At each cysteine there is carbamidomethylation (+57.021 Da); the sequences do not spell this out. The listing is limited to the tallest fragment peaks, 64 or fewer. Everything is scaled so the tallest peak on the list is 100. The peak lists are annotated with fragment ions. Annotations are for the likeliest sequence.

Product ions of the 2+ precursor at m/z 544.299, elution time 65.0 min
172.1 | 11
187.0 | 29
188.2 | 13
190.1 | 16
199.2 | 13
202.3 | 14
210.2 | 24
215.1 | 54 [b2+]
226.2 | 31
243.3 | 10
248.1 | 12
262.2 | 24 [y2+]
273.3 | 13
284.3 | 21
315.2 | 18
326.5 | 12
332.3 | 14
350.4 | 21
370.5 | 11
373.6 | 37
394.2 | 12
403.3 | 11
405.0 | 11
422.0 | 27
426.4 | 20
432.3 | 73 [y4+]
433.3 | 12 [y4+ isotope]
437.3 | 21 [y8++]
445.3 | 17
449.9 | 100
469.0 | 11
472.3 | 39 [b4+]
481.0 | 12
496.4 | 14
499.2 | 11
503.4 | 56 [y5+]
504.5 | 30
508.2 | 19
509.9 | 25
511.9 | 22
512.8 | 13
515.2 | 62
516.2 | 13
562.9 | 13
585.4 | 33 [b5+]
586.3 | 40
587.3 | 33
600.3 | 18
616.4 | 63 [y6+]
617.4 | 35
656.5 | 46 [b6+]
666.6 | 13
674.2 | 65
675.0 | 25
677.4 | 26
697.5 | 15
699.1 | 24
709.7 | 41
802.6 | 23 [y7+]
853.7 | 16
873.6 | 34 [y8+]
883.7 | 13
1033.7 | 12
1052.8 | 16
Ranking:
  DVAWIAGISR (firm)
Modified residues: none
Formula: C49H78N14O14
Calculated monoisotopic mass: 1086.5822 Da
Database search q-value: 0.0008
From protein: Barrier-to-autointegration factor-like protein (BANF2, A0A8D1IH57)

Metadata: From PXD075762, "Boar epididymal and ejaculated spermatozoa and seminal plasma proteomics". This sample is of Sus scrofa domesticus origin. Digestion: trypsin. Run on LTQ Orbitrap Velos, fragmented with CID. Low-resolution MS/MS; allow 0.5 m/z on fragment masses.